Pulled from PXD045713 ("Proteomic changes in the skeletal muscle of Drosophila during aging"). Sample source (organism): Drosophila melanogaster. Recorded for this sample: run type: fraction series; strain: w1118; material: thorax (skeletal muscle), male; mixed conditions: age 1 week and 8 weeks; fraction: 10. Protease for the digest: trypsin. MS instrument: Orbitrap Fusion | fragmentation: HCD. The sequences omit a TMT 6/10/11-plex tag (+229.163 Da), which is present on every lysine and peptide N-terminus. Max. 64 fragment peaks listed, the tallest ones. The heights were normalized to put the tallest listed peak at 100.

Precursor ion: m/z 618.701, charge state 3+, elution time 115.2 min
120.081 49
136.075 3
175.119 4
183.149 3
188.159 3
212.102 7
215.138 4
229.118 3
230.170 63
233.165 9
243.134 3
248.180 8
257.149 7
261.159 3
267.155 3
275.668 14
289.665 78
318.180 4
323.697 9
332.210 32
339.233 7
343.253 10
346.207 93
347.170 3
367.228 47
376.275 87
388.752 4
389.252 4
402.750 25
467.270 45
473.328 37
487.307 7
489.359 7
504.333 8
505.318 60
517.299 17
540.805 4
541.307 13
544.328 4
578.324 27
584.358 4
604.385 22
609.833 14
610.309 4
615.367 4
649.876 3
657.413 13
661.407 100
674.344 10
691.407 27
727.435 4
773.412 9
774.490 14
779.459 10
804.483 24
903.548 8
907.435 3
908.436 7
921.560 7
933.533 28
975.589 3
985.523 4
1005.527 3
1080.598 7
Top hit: HPNILEFLGVEK (confidence 99%)
Formula: C81[13C]8H142N18[15N]2O22; Monoisotopic mass: 1853.0817 Da; Bonds covered: 10 of 11; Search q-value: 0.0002; Source protein: Serine/threonine-protein kinase receptor (put, Q24229); Protein's organism: Drosophila melanogaster; Residues whose order the peaks leave open: P2-N3
Ions assigned: 661.407 y4, 346.207 b4(2+), 376.275 y1, 289.665 b3(2+), 230.170 tag ion, 505.318 y2, 120.081 Imm-F, 367.228 b1, 467.270 b6(2+), 933.533 b6, 691.407 b4, 578.324 b3, 402.750 b5(2+), 604.385 y3, 774.490 y5, 233.165 int FL-28, 903.548 y6-18, 1080.598 b7, 921.560 y6, 212.102 int PN, 339.233 a1, 487.307 y2-18, 318.180 int FLG, 215.138 int LE-28, 540.805 b7(2+), 243.134 int LE, 261.159 int FL, 229.118 int VE